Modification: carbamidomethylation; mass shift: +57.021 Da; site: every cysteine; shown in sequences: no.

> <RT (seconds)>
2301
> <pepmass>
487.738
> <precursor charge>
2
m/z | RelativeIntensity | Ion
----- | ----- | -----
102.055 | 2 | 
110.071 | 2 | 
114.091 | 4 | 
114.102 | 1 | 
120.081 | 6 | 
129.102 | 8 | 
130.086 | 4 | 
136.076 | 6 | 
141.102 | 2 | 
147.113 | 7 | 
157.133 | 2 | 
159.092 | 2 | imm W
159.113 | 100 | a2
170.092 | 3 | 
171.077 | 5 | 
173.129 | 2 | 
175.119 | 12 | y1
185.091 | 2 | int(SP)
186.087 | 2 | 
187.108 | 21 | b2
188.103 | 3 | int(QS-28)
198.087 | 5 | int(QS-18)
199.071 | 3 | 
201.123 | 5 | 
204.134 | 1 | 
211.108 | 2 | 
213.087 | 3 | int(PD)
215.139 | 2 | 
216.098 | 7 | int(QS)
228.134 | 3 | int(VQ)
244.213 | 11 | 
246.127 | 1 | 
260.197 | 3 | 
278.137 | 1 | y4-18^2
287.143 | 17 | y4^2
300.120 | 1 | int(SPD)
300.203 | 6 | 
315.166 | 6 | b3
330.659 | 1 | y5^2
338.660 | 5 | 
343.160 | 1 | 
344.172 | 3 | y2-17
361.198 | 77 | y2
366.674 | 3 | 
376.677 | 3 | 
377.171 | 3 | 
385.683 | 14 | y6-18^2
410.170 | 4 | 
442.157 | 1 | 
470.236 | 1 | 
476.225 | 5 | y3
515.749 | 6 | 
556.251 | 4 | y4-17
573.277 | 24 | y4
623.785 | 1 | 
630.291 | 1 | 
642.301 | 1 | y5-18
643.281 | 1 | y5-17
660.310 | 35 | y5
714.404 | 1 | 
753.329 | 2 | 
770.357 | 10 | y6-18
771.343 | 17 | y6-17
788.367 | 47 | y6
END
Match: SVQSPDWR 99%
Elemental formula: C42H63N13O14; Theoretical neutral mass: 973.4617 Da; Explained intensity: 78%; Backbone bonds with an ion: 6 of 7; Order taken from the database: S1-V2

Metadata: The sample was taken from Entamoeba histolytica HM-1:IMSS. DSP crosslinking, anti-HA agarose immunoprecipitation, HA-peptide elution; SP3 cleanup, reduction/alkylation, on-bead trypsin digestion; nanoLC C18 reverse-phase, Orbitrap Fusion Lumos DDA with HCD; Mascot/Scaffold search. Sample details: strain: HM-1:IMSS; material: trophozoites; genotype: empty vector (pEhEx-HA mock); treatment: DSP crosslinking; medium: BIS medium; extract: anti-HA co-immunoprecipitation eluate. The protease used was trypsin. For these measurements the instrument was Orbitrap Fusion Lumos.